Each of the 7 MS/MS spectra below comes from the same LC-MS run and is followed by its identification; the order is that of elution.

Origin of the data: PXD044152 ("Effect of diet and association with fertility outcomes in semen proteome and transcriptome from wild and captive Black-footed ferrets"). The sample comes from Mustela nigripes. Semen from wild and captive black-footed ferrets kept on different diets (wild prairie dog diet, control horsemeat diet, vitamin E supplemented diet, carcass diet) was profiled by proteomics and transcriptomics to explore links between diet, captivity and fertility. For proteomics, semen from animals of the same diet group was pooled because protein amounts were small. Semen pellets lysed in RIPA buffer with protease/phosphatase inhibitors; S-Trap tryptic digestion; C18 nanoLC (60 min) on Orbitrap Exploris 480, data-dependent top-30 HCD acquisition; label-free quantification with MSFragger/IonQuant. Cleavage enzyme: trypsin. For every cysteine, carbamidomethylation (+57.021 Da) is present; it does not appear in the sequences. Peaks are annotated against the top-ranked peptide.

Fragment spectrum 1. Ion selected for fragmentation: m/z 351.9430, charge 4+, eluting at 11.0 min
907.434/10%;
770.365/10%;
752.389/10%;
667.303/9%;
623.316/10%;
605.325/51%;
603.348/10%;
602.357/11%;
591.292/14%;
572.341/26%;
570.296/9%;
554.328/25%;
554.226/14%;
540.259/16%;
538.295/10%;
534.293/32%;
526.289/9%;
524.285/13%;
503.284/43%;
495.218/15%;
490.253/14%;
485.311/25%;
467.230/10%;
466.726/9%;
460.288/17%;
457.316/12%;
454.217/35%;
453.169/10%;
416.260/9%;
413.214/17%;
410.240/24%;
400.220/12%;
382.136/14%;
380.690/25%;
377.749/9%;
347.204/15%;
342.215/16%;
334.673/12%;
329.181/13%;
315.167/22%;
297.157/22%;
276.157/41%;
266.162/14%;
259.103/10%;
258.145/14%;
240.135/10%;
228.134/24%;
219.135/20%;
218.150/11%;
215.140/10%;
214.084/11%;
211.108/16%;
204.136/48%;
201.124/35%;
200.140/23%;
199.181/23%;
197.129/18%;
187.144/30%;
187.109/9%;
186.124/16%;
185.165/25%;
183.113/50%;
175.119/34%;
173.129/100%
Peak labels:
276.16 y2
413.21 y3
526.29 y4
770.37 y6
907.43 y7
454.22 y7++
540.26 y9++
258.15 y2-H2O
623.32 y5-H2O
185.17 a2
Interpretation: VLITAHEDIHKE
Estimated probability: 0.90

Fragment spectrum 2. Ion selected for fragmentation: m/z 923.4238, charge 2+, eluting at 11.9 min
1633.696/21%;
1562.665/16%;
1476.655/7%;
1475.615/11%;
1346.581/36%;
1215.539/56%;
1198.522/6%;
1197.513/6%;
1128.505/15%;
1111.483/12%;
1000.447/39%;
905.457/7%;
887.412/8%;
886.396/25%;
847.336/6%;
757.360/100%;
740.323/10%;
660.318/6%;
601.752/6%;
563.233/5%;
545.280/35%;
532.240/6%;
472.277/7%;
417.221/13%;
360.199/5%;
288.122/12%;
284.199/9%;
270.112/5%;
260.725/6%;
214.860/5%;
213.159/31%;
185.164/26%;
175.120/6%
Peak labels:
175.12 y1
360.20 y3
417.22 y4
545.28 y5
660.32 y6
757.36 y7
886.40 y8
1000.45 y9
1128.51 y10
1215.54 y11
1346.58 y12
1475.62 y13
1562.67 y14
1633.70 y15
213.16 b2
284.20 b3
740.32 y7-NH3
1111.48 y10-NH3
1197.51 y11-H2O
1198.52 y11-NH3
185.16 a2
270.11 int(ASE-H2O)
288.12 int(ASE)
Interpretation: LVASEMSQNEPDQGGQR
Estimated probability: 0.99

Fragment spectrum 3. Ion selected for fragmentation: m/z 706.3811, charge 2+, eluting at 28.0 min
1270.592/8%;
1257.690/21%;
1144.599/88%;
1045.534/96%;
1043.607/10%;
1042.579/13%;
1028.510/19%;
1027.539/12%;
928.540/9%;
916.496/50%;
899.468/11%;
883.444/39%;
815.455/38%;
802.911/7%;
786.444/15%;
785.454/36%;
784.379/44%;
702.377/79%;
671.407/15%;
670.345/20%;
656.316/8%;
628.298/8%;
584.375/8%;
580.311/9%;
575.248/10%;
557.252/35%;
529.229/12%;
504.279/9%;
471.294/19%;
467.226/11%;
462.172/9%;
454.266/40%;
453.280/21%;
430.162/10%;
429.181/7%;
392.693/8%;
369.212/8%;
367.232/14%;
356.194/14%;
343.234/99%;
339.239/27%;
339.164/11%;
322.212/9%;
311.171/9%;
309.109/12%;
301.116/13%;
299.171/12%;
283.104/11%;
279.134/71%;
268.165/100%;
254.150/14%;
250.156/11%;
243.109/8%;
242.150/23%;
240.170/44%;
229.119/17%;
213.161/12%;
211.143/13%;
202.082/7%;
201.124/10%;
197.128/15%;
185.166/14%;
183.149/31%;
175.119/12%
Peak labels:
343.23 y3
471.29 y4
584.38 y5
671.41 y6
785.45 y7
916.50 y8
1045.53 y9
1144.60 y10
1257.69 y11
268.17 b3
367.23 b4
453.28 y4-H2O
454.27 y4-NH3
899.47 y8-NH3
1027.54 y9-H2O
1028.51 y9-NH3
250.16 b3-H2O
240.17 a3
339.24 a4
183.15 int(PI-CO)
185.17 int(IV-CO)
197.13 int(PV)
201.12 int(SI)
202.08 int(NS)
211.14 int(PI)
213.16 int(IV)
229.12 int(VE)
242.15 int(IQ)
Interpretation: GPIVEMNSIQPVK
Estimated probability: 0.99

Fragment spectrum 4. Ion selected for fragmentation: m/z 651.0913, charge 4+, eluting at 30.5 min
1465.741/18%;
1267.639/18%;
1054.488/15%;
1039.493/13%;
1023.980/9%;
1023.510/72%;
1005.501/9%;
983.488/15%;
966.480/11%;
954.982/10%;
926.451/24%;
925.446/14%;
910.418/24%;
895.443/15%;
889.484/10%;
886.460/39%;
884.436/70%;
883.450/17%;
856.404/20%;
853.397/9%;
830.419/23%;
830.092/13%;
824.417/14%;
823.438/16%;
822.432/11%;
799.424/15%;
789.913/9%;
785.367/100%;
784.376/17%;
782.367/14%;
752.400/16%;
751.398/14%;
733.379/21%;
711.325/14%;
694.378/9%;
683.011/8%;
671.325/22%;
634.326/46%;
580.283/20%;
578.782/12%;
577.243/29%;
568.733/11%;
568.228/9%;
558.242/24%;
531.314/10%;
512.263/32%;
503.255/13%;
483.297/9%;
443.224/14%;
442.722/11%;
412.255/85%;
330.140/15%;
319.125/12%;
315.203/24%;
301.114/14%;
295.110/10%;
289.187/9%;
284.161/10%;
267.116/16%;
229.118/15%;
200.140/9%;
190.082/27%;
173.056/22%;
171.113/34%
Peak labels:
315.20 y3
412.26 y4
483.30 y5
799.42 y8
886.46 y9
1267.64 y12
634.33 y12++
1465.74 y14
733.38 y14++
954.98 y18++
830.09 y24+++
171.11 b2
443.22 b5
824.42 b8
895.44 b9
1023.51 b10
512.26 b10++
789.91 b15++
200.14 y2-H2O
1005.50 b10-H2O
503.26 b10-H2O++
330.14 int(GSNA)
830.42 y24+++ isotope
Interpretation: IGSNALHMAQLPTPFHSTSQAPPAK
Estimated probability: 0.90

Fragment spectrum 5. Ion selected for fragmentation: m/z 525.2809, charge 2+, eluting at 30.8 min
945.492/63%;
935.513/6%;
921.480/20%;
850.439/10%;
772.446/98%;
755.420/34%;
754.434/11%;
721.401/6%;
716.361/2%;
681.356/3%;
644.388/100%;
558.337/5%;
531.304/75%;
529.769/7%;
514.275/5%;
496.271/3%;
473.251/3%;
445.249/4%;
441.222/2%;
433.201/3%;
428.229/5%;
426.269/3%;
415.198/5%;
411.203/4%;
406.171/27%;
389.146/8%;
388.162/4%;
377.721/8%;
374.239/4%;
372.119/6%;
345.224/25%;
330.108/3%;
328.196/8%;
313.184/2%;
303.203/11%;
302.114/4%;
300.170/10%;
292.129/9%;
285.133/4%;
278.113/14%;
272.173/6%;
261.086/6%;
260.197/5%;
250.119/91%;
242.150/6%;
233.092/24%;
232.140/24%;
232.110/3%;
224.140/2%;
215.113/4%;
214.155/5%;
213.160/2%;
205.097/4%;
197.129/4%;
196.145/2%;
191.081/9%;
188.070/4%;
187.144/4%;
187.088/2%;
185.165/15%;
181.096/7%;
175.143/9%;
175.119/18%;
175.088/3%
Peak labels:
175.12 y1
232.14 y2
345.22 y3
531.30 y4
644.39 y5
772.45 y6
935.51 y7
278.11 b2
406.17 b3
215.11 y2-NH3
328.20 y3-NH3
514.28 y4-NH3
755.42 y6-NH3
261.09 b2-NH3
388.16 b3-H2O
389.15 b3-NH3
250.12 a2
214.16 int(QL-CO)
242.15 int(QL)
272.17 int(LW-CO)
292.13 int(YQ)
300.17 int(LW)
428.23 int(QLW)
Interpretation: NYQLWLGR
Estimated probability: 0.99
Another precursor seems to contribute: LVGVFHAEYGVLNR (3+), giving b2 213.16, y5 558.34, y6 721.40, y7 850.44, y8 921.48

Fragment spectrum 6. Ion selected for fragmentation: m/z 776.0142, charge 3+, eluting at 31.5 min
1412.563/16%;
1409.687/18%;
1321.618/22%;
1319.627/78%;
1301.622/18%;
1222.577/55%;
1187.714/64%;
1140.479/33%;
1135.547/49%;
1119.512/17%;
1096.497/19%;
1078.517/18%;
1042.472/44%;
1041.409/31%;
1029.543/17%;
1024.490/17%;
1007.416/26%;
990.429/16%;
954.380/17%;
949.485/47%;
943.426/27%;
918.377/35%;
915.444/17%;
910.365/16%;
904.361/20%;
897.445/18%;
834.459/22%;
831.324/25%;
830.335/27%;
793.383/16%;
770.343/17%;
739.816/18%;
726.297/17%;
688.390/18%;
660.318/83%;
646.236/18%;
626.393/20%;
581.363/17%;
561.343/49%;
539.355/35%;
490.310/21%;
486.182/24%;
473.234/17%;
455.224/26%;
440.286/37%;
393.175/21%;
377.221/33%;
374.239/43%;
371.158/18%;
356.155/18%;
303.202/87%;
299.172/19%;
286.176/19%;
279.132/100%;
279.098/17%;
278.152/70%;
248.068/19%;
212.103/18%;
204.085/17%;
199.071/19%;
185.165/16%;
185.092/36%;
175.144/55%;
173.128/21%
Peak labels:
278.15 y2
377.22 y3
490.31 y4
561.34 y5
834.46 y7
949.49 y8
1078.52 y9
1135.55 y10
1222.58 y11
1319.63 y12
660.32 y12++
473.23 b6
1007.42 b11
1301.62 y12-H2O
356.16 b5-H2O
455.22 b6-H2O
831.32 b9-H2O
770.34 precursor-NH3+++
371.16 int(PSGE)
486.18 int(PSGED)
Interpretation: ASGGTVSCESAPSGEDCIALVMK
Estimated probability: 0.99

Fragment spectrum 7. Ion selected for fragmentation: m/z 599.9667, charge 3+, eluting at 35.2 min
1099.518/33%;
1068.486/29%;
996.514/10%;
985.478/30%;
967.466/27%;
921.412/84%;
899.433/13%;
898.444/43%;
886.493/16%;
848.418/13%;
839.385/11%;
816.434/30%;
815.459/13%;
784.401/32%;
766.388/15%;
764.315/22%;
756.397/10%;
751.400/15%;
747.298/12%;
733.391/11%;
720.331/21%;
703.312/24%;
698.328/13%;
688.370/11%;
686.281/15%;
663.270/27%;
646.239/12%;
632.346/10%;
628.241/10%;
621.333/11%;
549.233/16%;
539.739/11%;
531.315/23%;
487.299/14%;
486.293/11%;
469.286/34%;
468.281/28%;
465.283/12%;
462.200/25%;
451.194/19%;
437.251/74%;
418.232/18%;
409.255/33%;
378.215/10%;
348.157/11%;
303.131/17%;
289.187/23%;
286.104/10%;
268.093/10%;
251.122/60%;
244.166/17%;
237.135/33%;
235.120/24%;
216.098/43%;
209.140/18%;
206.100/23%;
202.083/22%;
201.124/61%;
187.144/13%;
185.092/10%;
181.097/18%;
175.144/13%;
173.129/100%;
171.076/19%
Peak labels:
244.17 y2
632.35 y6
733.39 y7
848.42 y8
171.08 b2-H2O
Interpretation: STELIATAYDTSGPFPK
Estimated probability: 0.90